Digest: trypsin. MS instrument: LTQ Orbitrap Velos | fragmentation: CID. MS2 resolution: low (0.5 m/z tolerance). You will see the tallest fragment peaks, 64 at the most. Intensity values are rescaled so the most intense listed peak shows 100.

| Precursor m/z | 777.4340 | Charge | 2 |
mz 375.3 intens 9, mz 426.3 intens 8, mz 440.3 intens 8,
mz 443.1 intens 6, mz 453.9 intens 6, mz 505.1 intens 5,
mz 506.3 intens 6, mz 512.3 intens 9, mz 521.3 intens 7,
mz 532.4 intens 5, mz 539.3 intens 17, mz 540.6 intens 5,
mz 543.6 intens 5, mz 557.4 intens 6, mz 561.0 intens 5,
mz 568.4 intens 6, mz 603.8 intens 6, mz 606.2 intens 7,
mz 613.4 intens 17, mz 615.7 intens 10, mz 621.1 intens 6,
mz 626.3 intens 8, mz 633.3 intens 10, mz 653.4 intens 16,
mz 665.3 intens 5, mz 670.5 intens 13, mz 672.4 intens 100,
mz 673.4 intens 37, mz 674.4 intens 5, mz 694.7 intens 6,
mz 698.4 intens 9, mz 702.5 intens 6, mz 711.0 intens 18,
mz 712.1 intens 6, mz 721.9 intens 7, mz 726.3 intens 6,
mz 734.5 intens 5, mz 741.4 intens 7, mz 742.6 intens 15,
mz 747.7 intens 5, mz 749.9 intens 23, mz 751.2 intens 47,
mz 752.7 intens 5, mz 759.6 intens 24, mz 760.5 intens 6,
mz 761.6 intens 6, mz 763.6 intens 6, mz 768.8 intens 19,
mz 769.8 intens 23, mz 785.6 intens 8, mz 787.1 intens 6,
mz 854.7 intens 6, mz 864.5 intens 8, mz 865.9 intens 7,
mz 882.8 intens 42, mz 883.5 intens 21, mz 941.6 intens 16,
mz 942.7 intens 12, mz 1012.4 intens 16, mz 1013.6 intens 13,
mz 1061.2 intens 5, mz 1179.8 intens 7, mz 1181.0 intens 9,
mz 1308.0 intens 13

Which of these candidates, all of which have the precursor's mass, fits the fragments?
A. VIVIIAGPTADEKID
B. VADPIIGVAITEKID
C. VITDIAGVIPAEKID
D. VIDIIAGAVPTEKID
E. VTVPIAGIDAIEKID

The answer is C.

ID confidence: confident
Ions assigned: 375.3: y3, 557.4: y5-H2O, 613.4: b6, 621.1: y12++, 670.5: b7, 672.4: y6, 673.4: y6 13C, 711.0: b14++, 768.8: prec-H2O++, 785.6: y7, 854.7: a9, 864.5: b9-H2O, 882.8: b9, 941.6: y9, 942.7: y9 13C, 1012.4: y10, 1179.8: b12, 1308.0: b13